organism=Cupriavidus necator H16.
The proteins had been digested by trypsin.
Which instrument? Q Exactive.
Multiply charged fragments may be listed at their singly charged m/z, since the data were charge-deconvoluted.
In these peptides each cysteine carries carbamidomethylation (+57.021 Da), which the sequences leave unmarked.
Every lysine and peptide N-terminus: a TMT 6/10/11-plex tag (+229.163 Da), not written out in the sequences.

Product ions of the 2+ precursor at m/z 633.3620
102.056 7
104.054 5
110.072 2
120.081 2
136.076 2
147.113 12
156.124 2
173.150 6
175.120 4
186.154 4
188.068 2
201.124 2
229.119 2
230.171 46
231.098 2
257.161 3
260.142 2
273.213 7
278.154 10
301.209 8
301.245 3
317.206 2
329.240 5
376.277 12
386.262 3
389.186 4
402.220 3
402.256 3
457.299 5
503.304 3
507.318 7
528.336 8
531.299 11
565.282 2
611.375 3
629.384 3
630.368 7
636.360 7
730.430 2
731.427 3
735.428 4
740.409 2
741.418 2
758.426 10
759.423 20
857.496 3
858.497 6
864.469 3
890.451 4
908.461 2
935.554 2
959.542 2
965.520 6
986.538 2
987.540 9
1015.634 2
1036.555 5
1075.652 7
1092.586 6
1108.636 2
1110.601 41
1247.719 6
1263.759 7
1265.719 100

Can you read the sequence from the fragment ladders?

For the precursor at m/z 633.3620 in charge state 2+, the neutral mass is 1264.709 Da.

y ladder (C-terminus first), start = water + proton (19.018):
y1 376.277: +357.259 = K(+229.16)
y2 507.318: +131.041 = M
y3 636.360: +129.042 = E
y4 735.428: +99.068 = V
y5 864.469: +129.041 = E
y6 965.520: +101.051 = T
Gap from the last y ion to MH+: 300.20 = A with the terminal +229.16

b ions, from the N-terminus, starting at a proton (1.007):
b1 301.209: +300.202 = A with the terminal +229.16
b2 402.256: +101.047 = T
b3 531.299: +129.043 = E
b4 630.368: +99.069 = V
b6 890.451: +260.083 = maybe E + M; order not shown
Beyond the last b ion, up to the whole peptide (MH+, less water): 357.26 = K(+229.16)

The matching sequence is ATEVEMK, which has a calculated mass of 1264.710 Da.

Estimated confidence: near certain, 99%
Fragment matches: immonium E = 102.056, immonium M = 104.054, intact tag = 230.171, a1 = 273.213, b1 = 301.209, y1 = 376.277, b2 = 402.256, a3 = 503.304, y2 = 507.318, b3 = 531.299, b4 = 630.368, y3 = 636.360, y4 = 735.428, y5 = 864.469, b6 = 890.451, y6 = 965.520, precursor = 1265.719